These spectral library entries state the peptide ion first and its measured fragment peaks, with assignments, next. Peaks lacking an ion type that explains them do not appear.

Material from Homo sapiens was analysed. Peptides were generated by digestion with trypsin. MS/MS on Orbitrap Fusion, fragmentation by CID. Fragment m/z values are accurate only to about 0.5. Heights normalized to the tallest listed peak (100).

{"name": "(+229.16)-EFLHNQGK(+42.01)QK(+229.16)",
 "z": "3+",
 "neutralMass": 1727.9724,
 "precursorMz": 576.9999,
 "m_z": [376.29, 378.89, 430.23, 436.02, 487.26, 499.86, 504.15, 505.23, 555.89, 613.63, 619.27, 620.30, 674.38, 731.48, 732.42, 756.36, 859.47],
 "int": [47, 22, 52, 82, 35, 100, 97, 23, 68, 53, 32, 14, 16, 65, 32, 26, 13],
 "annotation": ["y1", "b4 2+", "y5 2+", "b5 2+", "y6 2+ or y2-NH3", "b6 2+", "y2", "y2 isotope", "y7 2+", "b8 2+", "b3", "b3 isotope", "y3", "y4", "y4 isotope", "b4", "y5"]}
How sure: high, 99%